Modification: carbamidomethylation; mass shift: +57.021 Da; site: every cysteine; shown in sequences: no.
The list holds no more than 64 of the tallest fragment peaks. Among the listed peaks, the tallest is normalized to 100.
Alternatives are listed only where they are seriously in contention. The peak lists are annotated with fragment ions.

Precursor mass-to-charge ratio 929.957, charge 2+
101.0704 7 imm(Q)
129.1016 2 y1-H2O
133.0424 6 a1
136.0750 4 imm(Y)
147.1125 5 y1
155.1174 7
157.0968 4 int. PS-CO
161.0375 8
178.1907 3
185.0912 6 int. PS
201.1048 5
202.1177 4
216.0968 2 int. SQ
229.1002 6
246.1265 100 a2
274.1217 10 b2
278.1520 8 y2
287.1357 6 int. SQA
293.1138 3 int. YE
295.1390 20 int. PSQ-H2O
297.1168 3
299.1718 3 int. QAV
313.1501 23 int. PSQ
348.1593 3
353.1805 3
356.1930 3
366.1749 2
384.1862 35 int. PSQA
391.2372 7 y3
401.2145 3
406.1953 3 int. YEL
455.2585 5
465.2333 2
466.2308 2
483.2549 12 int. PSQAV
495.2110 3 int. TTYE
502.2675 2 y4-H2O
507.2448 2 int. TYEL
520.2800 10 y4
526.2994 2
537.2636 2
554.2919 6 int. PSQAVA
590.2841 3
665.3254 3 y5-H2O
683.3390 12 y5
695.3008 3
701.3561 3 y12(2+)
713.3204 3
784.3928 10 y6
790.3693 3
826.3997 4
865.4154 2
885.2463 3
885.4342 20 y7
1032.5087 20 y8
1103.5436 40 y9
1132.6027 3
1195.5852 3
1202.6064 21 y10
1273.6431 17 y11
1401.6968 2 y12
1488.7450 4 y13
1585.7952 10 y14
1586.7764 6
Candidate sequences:
1) CIPSQAVAFTTYELMK, probability 99%
Modifications: only the fixed ones
Chemical formula: C83H131N19O25S2
Theoretical neutral mass: 1857.9005 Da
Share of listed intensity explained: 82%

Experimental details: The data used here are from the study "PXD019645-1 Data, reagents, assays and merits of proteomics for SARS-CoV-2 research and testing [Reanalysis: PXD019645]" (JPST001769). Digestion was done with trypsin. Tandem mass spectra were obtained on Orbitrap Fusion Lumos.